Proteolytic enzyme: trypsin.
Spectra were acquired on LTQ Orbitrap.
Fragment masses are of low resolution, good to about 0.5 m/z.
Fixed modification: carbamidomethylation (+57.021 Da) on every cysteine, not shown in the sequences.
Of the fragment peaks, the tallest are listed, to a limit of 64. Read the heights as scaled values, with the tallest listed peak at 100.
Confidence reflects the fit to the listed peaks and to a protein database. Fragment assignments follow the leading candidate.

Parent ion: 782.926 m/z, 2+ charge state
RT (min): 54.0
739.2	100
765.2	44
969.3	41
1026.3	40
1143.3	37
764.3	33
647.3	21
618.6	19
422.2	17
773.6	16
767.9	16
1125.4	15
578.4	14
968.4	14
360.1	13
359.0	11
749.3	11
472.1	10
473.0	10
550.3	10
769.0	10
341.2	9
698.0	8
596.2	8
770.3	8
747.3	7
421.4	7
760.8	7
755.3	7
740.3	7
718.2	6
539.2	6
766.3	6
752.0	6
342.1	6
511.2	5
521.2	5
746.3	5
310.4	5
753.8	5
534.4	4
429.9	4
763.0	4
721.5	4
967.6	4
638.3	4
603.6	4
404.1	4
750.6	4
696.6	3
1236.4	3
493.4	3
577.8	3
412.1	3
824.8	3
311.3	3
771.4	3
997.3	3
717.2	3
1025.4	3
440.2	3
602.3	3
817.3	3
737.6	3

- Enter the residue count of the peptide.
  Number of residues: 18.

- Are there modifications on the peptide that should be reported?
  Reportable modification: yes; a heavy SILAC label on K18.

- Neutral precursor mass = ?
  1563.837 Da, calculated as (m/z − 1.00728) × 2.

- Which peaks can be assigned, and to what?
  y4-H2O	404.1
y4	422.2
a6	511.2
b6-H2O	521.2
b6	539.2
y6	550.3
b7-H2O	578.4
b7	596.2
y14++	618.6
y15++	647.3
y16++	698.0
y8	718.2
precursor-H2O++	773.6
y11	969.3
b12-H2O	997.3
y12	1026.3
b14-H2O	1125.4
b14	1143.3
y14	1236.4

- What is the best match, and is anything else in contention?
  - GLTGPIGPPGPAGAPGDK[Label:13C(6)]: almost certain

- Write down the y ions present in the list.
  y4, y6, y8, y11, y12, y14, y15 and y16.

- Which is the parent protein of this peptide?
  Collagen alpha-1(I) chain (Col1a1, P11087), residues 753 to 770.

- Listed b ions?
  b6, b7 and b14.